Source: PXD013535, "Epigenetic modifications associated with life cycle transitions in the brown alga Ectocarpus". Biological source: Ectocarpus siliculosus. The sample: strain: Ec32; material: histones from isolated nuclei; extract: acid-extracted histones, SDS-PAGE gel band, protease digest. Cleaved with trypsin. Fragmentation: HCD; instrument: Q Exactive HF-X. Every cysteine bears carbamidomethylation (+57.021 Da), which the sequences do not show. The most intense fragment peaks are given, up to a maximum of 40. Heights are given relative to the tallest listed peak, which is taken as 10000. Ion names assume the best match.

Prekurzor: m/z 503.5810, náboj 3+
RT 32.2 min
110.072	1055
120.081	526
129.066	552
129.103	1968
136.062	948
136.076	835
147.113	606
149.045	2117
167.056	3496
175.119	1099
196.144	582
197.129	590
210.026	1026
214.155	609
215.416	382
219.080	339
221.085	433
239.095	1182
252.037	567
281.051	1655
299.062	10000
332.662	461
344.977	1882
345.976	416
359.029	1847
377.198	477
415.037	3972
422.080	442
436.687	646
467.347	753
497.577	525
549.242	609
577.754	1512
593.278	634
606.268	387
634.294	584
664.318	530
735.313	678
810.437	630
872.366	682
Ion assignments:
  175.119 y1
  377.198 y3
  606.268 y5
  735.313 y6
  872.366 y7
  436.687 y7++
  549.242 y9++
  577.754 y10++
  634.294 y11++
  214.155 a2
  497.577 precursor-H2O+++
  110.072 imm. H
Leading candidate: QLLGPQHENDMAR
Posterior probability: 99%
Other contenders: none
Elemental formula: C62H101N21O21S
Mass error: +0.7 ppm
Protein's organism: Ectocarpus siliculosus
Precursor neutral mass: 1507.721 Da